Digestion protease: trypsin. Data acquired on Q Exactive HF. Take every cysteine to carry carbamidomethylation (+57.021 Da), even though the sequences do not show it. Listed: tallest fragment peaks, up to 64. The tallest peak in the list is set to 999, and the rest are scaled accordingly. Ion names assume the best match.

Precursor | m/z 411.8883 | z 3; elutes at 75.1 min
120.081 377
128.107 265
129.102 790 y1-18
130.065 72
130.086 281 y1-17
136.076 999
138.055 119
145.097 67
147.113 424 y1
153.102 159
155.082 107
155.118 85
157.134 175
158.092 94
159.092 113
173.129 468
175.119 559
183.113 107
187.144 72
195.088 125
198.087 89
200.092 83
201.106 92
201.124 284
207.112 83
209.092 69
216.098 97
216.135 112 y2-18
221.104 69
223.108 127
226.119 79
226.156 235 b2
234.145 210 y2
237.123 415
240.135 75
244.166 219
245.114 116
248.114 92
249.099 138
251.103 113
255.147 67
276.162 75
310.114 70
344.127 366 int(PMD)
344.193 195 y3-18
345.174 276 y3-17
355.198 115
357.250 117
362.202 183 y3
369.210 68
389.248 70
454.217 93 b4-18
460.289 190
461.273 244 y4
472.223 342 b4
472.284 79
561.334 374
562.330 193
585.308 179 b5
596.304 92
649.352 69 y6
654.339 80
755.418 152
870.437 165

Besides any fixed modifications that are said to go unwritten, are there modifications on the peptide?
No modification to report.

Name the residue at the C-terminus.
Lysine [K].

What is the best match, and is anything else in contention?
  KPMDLSTVQSK - almost certain, 99%

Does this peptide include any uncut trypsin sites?
None present.

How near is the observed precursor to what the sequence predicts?
The error is -0.3 ppm relative to the theoretical m/z of 411.8884.